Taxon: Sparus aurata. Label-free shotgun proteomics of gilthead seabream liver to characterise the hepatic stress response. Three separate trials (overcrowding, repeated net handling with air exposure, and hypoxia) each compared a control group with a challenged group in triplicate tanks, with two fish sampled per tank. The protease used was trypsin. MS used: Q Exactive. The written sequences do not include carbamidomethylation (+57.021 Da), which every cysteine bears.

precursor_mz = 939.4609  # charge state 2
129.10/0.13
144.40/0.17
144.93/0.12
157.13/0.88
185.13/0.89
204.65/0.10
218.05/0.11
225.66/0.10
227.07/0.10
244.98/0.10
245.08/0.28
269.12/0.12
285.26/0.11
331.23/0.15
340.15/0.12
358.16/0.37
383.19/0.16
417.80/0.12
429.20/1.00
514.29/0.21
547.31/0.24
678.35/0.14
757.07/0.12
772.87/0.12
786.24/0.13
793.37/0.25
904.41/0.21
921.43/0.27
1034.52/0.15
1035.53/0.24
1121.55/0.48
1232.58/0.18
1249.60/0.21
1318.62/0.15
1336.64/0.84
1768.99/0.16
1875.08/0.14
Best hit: ALEDISQSIQDMTDALK (very strong, 99%)
Mods: none
Chemical formula: C78H132N20O31S
Calculated mass: 1876.9088 Da
Precursor error: -0.8 ppm
Backbone bonds with an ion: 11 of 16
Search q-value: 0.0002
Organism: Sparus aurata
Stretches of unproven order: A1-L2, E3-D4, T13-D14, A15-K17
Peak assignments:
* 331.23 = y3 +ALK
* 547.31 = y5 +TD
* 678.35 = y6 +M
* 793.37 = y7 +D
* 921.43 = y8 +Q
* 1034.52 = y9 +I
* 1121.55 = y10 +S
* 1249.60 = y11 +Q
* 1336.64 = y12 +S
* 185.13 = b2 +AL
* 429.20 = b4 +ED
* 129.10 = y1-H2O
* 904.41 = y8-NH3
* 1232.58 = y11-NH3
* 1318.62 = y12-H2O
* 157.13 = a2
* 227.07 = int. ED-H2O
* 245.08 = int. ED
* 340.15 = int. LED-H2O
* 358.16 = int. LED